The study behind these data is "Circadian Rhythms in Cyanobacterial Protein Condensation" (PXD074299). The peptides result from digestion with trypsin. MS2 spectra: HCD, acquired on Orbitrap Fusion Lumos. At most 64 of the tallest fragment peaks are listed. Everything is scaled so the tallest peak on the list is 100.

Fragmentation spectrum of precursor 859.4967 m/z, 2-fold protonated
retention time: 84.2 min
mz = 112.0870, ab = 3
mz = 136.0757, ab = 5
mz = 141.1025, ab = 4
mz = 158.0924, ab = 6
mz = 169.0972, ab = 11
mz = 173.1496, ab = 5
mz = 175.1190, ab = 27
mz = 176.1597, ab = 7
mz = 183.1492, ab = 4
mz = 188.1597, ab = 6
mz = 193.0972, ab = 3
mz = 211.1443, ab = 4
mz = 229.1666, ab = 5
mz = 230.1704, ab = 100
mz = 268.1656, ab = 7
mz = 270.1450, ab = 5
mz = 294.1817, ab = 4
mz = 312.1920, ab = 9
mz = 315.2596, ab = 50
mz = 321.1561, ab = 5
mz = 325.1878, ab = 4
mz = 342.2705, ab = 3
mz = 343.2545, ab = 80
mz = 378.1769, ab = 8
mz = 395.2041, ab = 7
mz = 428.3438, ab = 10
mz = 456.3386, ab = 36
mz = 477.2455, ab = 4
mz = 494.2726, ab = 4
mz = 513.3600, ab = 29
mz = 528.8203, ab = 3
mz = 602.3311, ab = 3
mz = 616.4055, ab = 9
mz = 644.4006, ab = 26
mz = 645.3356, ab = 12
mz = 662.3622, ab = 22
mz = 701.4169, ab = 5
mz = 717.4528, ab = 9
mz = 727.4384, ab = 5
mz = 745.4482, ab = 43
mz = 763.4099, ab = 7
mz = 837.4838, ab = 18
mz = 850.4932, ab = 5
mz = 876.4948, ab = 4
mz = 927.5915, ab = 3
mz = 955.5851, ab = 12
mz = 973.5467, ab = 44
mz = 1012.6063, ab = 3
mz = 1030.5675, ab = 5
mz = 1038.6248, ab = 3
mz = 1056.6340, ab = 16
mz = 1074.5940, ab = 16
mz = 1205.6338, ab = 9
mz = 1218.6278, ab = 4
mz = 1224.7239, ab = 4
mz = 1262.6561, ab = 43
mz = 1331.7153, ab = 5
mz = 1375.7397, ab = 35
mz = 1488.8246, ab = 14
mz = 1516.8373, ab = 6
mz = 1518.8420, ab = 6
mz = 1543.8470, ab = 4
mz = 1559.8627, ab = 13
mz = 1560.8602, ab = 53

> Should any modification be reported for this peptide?
Modified: yes (a TMT 6/10/11-plex tag on the N-terminus).

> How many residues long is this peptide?
14 residues in total.

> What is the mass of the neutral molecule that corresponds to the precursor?
Take the m/z, subtract 1.00728, multiply what remains by 2, and you get 1716.979 Da.

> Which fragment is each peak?
y1 (175.1190), y3 (395.2041), y4 (494.2726), y6 (662.3622), y7 (763.4099), y8 (876.4948), y9 (973.5467), y10 (1074.5940), y11 (1205.6338), y12 (1262.6561), y13 (1375.7397), b1 (343.2545), b2 (456.3386), b3 (513.3600), b4 (644.4006), b5 (745.4482), b7 (955.5851), b8 (1056.6340), b10 (1224.7239), y1-NH3 (158.0924), y2-NH3 (321.1561), y3-NH3 (378.1769), y4-NH3 (477.2455), y6-NH3 (645.3356), b5-H2O (727.4384), b8-H2O (1038.6248), a1 (315.2596), a2 (428.3438), a4 (616.4055), a5 (717.4528), a7 (927.5915), precursor-H2O^2 (850.4932), PA-CO internal (141.1025), PA internal (169.0972), PL-CO internal (183.1492), PL internal (211.1443), PAV internal (268.1656), TPA internal (270.1450), TPL-H2O internal (294.1817), TPL internal (312.1920), PAVG internal (325.1878), Imm-R-NH3 (112.0870), Imm-Y (136.0757), tag ion (230.1704)

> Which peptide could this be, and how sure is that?
  [TMT6plex]-LLGMTPLTPAVGYR 0.99

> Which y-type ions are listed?
y1, y3, y4, y6, y7, y8, y9, y10, y11, y12 and y13.

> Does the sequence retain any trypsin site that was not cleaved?
No, none.